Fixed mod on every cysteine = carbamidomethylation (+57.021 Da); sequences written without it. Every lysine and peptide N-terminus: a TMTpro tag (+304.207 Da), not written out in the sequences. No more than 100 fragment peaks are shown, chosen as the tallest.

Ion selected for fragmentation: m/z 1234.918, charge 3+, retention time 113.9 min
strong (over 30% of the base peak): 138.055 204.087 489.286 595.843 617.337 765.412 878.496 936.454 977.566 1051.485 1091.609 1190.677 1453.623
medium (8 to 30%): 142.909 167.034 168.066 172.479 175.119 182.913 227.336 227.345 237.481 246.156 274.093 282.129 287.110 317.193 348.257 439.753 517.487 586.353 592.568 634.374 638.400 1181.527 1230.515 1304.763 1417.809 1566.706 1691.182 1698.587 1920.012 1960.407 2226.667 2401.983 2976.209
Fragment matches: 175.119 -> y(1), 246.156 -> y(2), 317.193 -> y(3), 617.337 -> y(7), 634.374 -> b(3), 765.412 -> b(4), 878.496 -> b(5), 936.454 -> y(10), 977.566 -> b(6), 1051.485 -> y(11), 1091.609 -> b(7), 1190.677 -> b(8), 1417.809 -> b(10), 1453.623 -> y(15), 1566.706 -> y(16)
Candidate peptides:
- VTEMLVNVLNICSDDELGSEEDGFDGATAAAR | firm
Molecular formula: C148[13C]7H249N39[15N]2O59S2
Source protein: Protein phosphatase 3 catalytic subunit alpha (Ppp3ca, P63329)
Position in protein: 361-392
Taxon: Rattus norvegicus
Residues whose order the peaks leave open: V1-E3, L9-N10, I11-E16, G18-E21, G23-D25, G26-A29

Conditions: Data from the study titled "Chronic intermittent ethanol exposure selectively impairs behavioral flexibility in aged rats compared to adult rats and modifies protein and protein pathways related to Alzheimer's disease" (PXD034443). Sample organism: Rattus norvegicus. Experimental condition: material: hippocampus; time: aged (70 weeks old at start); tmt mix: ethanol gavage and water gavage rats; fraction: 3. The proteins had been digested by trypsin. Mass spectrometer: Q Exactive HF.